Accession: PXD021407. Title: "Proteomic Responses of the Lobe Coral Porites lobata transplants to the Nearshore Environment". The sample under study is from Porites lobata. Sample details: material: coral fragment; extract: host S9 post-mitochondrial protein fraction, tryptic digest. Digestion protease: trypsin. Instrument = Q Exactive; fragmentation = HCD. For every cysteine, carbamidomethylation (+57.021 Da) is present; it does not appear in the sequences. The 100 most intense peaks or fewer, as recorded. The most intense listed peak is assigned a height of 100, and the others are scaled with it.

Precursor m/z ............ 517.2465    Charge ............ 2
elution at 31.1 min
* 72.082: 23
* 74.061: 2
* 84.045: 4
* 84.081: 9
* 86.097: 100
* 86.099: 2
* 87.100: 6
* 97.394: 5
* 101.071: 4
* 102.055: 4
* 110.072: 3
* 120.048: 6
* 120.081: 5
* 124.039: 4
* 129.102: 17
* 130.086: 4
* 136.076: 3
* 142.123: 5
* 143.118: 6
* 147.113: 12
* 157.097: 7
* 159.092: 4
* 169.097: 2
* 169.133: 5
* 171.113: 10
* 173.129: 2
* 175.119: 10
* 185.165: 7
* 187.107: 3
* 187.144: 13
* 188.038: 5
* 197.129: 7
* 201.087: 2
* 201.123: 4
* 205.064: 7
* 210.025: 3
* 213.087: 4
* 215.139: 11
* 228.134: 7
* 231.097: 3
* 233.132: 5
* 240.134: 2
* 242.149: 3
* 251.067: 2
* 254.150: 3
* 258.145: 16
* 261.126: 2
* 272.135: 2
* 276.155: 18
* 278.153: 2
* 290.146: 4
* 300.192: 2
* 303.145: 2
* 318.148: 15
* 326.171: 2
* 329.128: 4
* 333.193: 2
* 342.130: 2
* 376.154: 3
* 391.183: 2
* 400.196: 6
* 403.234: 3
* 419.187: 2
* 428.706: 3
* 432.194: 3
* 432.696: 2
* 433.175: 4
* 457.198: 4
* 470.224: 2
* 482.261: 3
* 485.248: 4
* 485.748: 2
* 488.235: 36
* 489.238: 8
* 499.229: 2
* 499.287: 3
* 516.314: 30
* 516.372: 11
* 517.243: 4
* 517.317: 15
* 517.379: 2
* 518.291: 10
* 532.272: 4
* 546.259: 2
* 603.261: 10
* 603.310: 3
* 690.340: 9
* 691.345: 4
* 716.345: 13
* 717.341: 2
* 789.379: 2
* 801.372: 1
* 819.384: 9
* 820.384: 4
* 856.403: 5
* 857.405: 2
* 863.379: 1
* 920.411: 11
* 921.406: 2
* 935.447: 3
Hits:
1) LGM[Oxidation]IDPDEK | 99%
Formula: C43H72N10O17S | Protein: Thioredoxin domain-containing protein (PLOB_00000674, A0ABN8N4E5) | Taxon: Porites lobata
Assigned peaks:
84.045: imm. E-H2O
84.081: imm. K-NH3
86.097: imm. L/I
87.100: imm. L/I 13C
102.055: imm. E
129.102: y1-H2O
130.086: y1-NH3
143.118: a2
147.113: y1
171.113: b2
205.064: int(GM[Oxidation])
213.087: int(DP)
233.132: int(M[Oxidation]I-CO)
254.150: b3-CH4SO
258.145: y2-H2O
261.126: int(M[Oxidation]I)
276.155: y2
318.148: b3
326.171: int(IDP)
342.130: int(PDE)
376.154: int(M[Oxidation]ID)
391.183: y3
400.196: y7-CH4SO++
432.194: y7++
432.696: y7++ 13C
433.175: int(GM[Oxidation]ID)
470.224: y4-H2O
482.261: b5-CH4SO
485.248: precursor-CH4SO++
485.748: precursor-CH4SO++ 13C
488.235: y4
489.238: y4 13C
517.243: precursor++
546.259: b5
603.261: y5
716.345: y6
856.403: y8-CH4SO
857.405: y8-CH4SO 13C
863.379: y7